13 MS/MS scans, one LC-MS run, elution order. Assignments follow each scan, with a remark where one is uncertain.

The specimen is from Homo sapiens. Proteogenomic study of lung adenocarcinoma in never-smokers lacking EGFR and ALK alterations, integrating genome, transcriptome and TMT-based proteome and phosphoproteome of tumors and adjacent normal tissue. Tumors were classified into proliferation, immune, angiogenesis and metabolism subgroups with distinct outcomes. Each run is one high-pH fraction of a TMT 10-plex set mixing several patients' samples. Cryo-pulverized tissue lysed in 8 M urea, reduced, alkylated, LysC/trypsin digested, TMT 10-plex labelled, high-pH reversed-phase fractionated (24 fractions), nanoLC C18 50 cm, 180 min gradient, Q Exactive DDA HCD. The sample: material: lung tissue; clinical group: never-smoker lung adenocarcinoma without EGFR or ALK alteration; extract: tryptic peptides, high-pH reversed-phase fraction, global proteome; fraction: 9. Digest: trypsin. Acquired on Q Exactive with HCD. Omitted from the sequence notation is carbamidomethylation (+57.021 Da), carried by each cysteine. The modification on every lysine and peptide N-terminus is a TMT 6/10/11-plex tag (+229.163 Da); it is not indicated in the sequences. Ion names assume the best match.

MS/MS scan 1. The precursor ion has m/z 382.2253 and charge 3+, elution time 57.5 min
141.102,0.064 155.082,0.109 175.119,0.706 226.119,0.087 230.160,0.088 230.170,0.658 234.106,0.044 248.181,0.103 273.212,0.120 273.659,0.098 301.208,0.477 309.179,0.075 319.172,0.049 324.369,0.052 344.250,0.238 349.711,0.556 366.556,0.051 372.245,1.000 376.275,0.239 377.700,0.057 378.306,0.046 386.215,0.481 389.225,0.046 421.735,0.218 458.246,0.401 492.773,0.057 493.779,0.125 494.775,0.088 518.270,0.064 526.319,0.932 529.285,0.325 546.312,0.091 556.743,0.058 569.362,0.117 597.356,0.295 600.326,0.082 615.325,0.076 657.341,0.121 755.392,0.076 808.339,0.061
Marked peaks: y1 175.119; y5 546.312; y5(2+) 273.659; y6(2+) 309.179; y8(2+) 386.215; y9(2+) 421.735; b1 301.208; b2 372.245; b4 526.319; b5 597.356; y4-NH3 458.246; y5-NH3 529.285; y6-NH3 600.326; y7-NH3 657.341; y8-NH3(2+) 377.700; a1 273.212; a2 344.250; a5 569.362; internal PG 155.082; internal APG 226.119; tag ion 230.170
Candidates:
1) AAPGAAGSRR with an M+2 precursor (98%)
PTMs: only the fixed ones | Calculated mass: 1141.6519 Da | Share of listed intensity explained: 78%

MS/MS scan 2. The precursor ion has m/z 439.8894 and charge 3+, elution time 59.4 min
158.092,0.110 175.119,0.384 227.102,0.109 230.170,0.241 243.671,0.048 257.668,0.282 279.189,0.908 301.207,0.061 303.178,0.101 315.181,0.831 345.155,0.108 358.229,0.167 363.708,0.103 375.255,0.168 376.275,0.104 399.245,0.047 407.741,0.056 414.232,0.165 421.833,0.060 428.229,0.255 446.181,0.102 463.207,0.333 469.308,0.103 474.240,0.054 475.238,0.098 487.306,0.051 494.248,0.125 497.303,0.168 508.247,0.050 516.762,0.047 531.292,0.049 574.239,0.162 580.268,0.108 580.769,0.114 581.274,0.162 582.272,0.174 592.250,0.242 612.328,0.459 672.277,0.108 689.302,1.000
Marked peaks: y1 175.119; y2 303.178; y3 463.207; y4 592.250; y5 689.302; y5(2+) 345.155; b1 301.207; b2 358.229; b3(2+) 257.668; b4(2+) 315.181; b5(2+) 363.708; b6(2+) 428.229; b7(2+) 508.247; y1-NH3 158.092; y3-NH3 446.181; y4-H2O 574.239; y5-NH3 672.277; b3-NH3 497.303; b4-NH3 612.328; internal PE 227.102; tag ion 230.170
Candidates:
1) AGRDPECQR (99%)
PTMs: only the fixed ones | Calculated mass: 1316.6458 Da | Share of listed intensity explained: 67%

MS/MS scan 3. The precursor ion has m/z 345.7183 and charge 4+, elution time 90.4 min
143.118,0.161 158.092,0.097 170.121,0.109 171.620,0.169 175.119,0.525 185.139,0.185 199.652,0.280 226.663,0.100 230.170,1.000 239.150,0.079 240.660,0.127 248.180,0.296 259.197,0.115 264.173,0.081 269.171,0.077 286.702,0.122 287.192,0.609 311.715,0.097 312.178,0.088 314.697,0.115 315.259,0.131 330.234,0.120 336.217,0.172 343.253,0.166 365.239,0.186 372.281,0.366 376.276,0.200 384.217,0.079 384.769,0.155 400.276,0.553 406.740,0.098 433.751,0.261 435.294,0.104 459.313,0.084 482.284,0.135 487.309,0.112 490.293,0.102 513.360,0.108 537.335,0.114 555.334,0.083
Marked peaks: y1 175.119; y4 482.284; y6(2+) 384.217; y7(2+) 433.751; y8(2+) 490.293; b1 287.192; b2 400.276; b3 513.360; b5(2+) 384.769; y1-NH3 158.092; a1 259.197; a2 372.281; tag ion 230.170
Candidates:
1) GLIVREHGIR with an M+1 precursor (99%)
PTMs: only the fixed ones | Calculated mass: 1377.8408 Da | Share of listed intensity explained: 53%

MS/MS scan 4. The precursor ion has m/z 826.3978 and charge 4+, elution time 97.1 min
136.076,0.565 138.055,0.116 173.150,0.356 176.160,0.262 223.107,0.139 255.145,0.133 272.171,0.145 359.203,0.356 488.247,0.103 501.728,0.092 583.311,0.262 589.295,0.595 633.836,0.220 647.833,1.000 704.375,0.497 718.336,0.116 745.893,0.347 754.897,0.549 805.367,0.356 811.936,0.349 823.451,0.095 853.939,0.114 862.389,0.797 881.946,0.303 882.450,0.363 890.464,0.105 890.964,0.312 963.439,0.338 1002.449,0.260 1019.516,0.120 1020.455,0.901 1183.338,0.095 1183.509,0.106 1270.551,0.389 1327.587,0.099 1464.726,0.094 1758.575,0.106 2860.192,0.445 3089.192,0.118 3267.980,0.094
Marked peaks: y2 272.171; y3 359.203; y4 488.247; y5 589.295; y6 718.336; y7 805.367; y8 862.389; y9 963.439; y10 1020.455; y11 1183.509; y12 1270.551; y2-NH3 255.145; y10-H2O 1002.449; y10-H2O(2+) 501.728; imm. Y 136.076
Candidates:
1) MELERP(ox)GGNEITRGGSTSYGTGSETESPR with an M+2 precursor (55%)
2) M(ox)ELERPGGNEITRGGSTSYGTGSETESPR with an M+2 precursor (35%)

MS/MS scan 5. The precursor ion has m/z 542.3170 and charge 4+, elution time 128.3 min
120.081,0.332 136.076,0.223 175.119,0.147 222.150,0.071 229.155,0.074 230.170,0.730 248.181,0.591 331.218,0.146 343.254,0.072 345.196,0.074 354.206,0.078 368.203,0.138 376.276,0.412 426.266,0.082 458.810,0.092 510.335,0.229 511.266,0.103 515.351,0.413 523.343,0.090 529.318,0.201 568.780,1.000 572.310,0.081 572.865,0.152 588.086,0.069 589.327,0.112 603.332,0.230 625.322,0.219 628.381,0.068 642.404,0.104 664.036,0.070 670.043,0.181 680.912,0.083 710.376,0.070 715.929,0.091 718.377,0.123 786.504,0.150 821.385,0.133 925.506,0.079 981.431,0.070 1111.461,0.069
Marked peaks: y1 376.276; y6(2+) 458.810; y7(2+) 515.351; y8(2+) 572.865; y11(2+) 715.929; b2(2+) 222.150; b4(2+) 368.203; b7(2+) 511.266; b8(2+) 568.780; b9(2+) 625.322; b11(2+) 710.376; y5-NH3 786.504; y9-NH3(2+) 628.381; b2-NH3 426.266; b3-NH3 589.327; b4-NH3 718.377; imm. Y 136.076; tag ion 230.170
Candidates:
1) GRYEASQDLLGTLRK with an M+1 precursor (99%)
PTMs: only the fixed ones | Calculated mass: 2164.2370 Da | Share of listed intensity explained: 57%

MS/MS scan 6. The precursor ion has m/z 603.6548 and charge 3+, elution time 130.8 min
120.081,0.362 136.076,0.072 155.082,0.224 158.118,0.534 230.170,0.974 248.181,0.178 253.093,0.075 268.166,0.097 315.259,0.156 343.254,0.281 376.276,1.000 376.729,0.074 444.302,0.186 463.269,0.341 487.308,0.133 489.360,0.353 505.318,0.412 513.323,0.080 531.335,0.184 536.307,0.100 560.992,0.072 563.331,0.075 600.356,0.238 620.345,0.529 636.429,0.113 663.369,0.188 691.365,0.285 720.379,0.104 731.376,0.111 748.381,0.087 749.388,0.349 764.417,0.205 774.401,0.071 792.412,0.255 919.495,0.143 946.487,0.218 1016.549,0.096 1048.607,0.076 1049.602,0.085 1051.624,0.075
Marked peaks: y1 376.276; y2 505.318; y3 620.345; y4 749.388; y6 919.495; y7 1016.549; b1 343.254; b2 444.302; b3 531.335; b4 691.365; b5 792.412; b7 946.487; y2-H2O 487.308; y4-H2O 731.376; b3-H2O 513.323; b5-H2O 774.401; a1 315.259; a4 663.369; a5 764.417; internal PG 155.082; internal PGL 268.166; tag ion 230.170
Candidates:
1) LTSCTPGLEDEK with an M+1 precursor (99%)
PTMs: only the fixed ones | Calculated mass: 1806.9439 Da | Share of listed intensity explained: 67%

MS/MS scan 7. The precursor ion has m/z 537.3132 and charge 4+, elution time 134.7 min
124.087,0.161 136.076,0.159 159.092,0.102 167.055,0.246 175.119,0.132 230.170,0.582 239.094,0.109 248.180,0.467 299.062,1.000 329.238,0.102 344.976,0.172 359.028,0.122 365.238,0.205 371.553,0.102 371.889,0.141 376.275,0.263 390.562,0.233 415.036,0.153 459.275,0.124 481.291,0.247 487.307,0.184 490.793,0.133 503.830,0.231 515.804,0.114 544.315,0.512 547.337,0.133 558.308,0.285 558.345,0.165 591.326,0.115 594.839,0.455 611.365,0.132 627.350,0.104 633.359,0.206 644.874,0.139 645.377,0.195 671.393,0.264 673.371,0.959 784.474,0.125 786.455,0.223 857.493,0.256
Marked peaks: y1 376.275; y3 633.359; y7(2+) 515.804; y8(2+) 544.315; y9(2+) 594.839; b1 329.238; b3 487.307; b5 673.371; b6 786.455; b7 857.493; a5 645.377; tag ion 230.170
Candidates:
1) VSAGEIAVTGAGRLPCK with an M+2 precursor (99%)
PTMs: only the fixed ones | Calculated mass: 2143.2189 Da | Share of listed intensity explained: 42%

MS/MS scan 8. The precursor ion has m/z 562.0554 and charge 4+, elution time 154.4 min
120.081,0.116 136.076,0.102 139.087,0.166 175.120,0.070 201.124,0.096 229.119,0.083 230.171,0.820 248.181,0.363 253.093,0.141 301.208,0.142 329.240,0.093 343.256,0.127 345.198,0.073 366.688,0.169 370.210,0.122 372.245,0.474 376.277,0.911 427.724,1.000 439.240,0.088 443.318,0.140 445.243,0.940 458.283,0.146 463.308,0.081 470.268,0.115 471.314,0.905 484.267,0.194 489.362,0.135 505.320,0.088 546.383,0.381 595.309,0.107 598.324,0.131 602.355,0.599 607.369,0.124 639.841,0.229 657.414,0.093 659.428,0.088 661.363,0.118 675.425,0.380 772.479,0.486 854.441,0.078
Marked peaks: y1 376.277; y2 489.362; y3 546.383; y4 675.425; y5 772.479; y9(2+) 639.841; b1 301.208; b2 372.245; b3 471.314; b4 602.355; b5(2+) 370.210; b6 854.441; b6(2+) 427.724; b7(2+) 484.267; b9(2+) 598.324; y4-H2O 657.414; a3 443.318; internal DI-CO 201.124; internal DI 229.119; internal HD 253.093; tag ion 230.171
Candidates:
1) AAVMHDILDM(ox)MPEGIK (60%)
2) AAVMHDILDMM(ox)PEGIK (30%)

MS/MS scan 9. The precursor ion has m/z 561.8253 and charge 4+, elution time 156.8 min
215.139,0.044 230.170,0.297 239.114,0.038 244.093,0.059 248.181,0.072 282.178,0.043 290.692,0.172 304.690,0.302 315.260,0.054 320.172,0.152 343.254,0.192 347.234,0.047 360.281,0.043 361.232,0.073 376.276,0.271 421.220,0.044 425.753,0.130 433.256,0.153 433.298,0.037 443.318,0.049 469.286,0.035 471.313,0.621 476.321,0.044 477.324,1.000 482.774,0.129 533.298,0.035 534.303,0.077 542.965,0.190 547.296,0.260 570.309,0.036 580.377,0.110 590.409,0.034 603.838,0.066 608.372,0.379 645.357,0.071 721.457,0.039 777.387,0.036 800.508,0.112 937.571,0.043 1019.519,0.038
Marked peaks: y1 376.276; y2 477.324; y3 590.409; y5 800.508; y6 937.571; y6(2+) 469.286; b1 343.254; b2 471.313; b3 608.372; b3(2+) 304.690; b4 721.457; b4(2+) 361.232; b5(2+) 425.753; b6(2+) 482.774; b7(2+) 547.296; b8(2+) 603.838; b9-H2O(2+) 645.357; a1 315.260; a2 443.318; a3 580.377; internal LT 215.139; internal TH 239.114; internal EN 244.093; tag ion 230.170
Candidates:
1) LQHLENELTHD(-h2o)IITK (85%)
2) another sequence or form (15%)
PTMs: dehydration on D11 | Calculated mass: 2243.2680 Da | Share of listed intensity explained: 78%

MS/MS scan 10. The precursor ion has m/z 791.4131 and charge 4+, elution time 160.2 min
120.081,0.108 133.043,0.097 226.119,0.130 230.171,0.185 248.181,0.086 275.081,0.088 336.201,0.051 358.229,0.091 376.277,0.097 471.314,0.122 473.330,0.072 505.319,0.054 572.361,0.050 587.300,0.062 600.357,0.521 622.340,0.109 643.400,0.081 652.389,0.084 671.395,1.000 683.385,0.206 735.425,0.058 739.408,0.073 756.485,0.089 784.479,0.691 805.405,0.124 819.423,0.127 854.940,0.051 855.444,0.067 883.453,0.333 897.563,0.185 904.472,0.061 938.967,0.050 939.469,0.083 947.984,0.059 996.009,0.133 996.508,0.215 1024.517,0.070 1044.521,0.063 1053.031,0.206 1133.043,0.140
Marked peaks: y7 805.405; y8 904.472; y11(2+) 739.408; y12(2+) 819.423; y13(2+) 854.940; y14(2+) 883.453; y16(2+) 996.009; y17(2+) 1024.517; y18(2+) 1053.031; y19(2+) 1133.043; b2 358.229; b3 471.314; b4 600.357; b5 671.395; b6 784.479; b7 897.563; y15-NH3(2+) 938.967; y18-NH3(2+) 1044.521; a4 572.361; a5 643.400; a6 756.485; internal PQ 226.119; internal CGG 275.081; imm. C(cam) 133.043; tag ion 230.171; y13(2+) iso1 855.444; y15-NH3(2+) iso1 939.469; y16(2+) iso1 996.508
Candidates:
1) GALEALLCGGPQGACSEKVSATREEL with an M+1 precursor (99%)
PTMs: only the fixed ones | Calculated mass: 3160.6262 Da | Share of listed intensity explained: 83%

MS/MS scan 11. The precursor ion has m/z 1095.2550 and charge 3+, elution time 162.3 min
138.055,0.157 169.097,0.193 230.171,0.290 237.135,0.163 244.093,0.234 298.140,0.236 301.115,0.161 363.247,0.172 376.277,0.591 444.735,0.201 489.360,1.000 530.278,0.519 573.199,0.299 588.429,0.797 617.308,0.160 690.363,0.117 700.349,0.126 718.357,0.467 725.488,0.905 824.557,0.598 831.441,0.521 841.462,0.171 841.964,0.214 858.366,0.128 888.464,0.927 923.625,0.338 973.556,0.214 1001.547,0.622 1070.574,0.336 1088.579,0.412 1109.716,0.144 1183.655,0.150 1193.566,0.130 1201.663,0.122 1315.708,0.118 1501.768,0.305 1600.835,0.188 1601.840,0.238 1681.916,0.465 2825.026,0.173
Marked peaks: y1 376.277; y2 489.360; y3 588.429; y4 725.488; y4(2+) 363.247; y5 824.557; y6 923.625; y8 1109.716; y13 1681.916; y13(2+) 841.462; b3 530.278; b4 617.308; b5 718.357; b6 831.441; b7 888.464; b8 1001.547; b9 1088.579; b10 1201.663; b11 1315.708; b13 1501.768; b14 1600.835; b5-H2O 700.349; b9-H2O 1070.574; b10-H2O 1183.655; a5 690.363; a8 973.556; internal PA 169.097; internal VH 237.135; internal QD 244.093; internal PAE 298.140; internal NEG 301.115; internal PAECD 573.199; tag ion 230.171; y13(2+) iso1 841.964; b14 iso1 1601.840
Candidates:
1) GQDSTLGLSLNEGVPAECDSVVVHVLK with an M+2 precursor (99%)
PTMs: only the fixed ones | Calculated mass: 3280.7379 Da | Share of listed intensity explained: 94%

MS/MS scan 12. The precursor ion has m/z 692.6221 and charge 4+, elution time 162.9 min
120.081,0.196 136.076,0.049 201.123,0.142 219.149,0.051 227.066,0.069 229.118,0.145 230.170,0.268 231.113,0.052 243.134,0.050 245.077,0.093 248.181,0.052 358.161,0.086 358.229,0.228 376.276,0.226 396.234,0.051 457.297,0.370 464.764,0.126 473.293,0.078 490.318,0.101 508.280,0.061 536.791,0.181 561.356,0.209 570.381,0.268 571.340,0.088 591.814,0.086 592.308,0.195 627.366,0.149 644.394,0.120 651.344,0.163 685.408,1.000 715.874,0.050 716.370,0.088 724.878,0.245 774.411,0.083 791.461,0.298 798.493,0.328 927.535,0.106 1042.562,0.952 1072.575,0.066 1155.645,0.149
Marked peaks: y1 376.276; y2 490.318; y3 561.356; b1 358.229; b2 457.297; b3 570.381; b4 685.408; b5 798.493; b6 927.535; b7 1042.562; b8 1155.645; y2-NH3 473.293; y4-CH4SO 644.394; y5-CH4SO 791.461; y8-CH4SO 1072.575; internal LD-CO 201.123; internal ED-H2O 227.066; internal LD 229.118; internal LE 243.134; internal ED 245.077; internal DLE 358.161; imm. F 120.081; tag ion 230.170
Candidates:
1) QVLDLEDLVFTQGSHFM(ox)ANK with an M+1 precursor (98%)
PTMs: oxidation on M17 | Calculated mass: 2765.4464 Da | Share of listed intensity explained: 76%

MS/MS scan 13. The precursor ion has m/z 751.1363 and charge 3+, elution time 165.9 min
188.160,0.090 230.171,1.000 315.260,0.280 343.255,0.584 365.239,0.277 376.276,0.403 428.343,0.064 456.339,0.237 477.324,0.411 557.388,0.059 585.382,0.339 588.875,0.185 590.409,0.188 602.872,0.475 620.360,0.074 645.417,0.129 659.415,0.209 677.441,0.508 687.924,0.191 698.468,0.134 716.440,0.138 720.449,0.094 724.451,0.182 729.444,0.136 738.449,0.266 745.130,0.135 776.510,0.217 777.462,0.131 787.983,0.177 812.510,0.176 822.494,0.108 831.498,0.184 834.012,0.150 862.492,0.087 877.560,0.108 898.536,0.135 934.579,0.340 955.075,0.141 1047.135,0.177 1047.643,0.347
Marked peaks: y1 376.276; y5 720.449; y11(2+) 834.012; y12(2+) 898.536; y13(2+) 955.075; b1 343.255; b2 456.339; b3 585.382; b4 698.468; a1 315.260; a2 428.343; a3 557.388; prec-H2O(3+) 745.130; tag ion 230.171
Candidates:
1) LLQ(deam)LKESLFSVASK (65%)
2) another sequence or form (35%)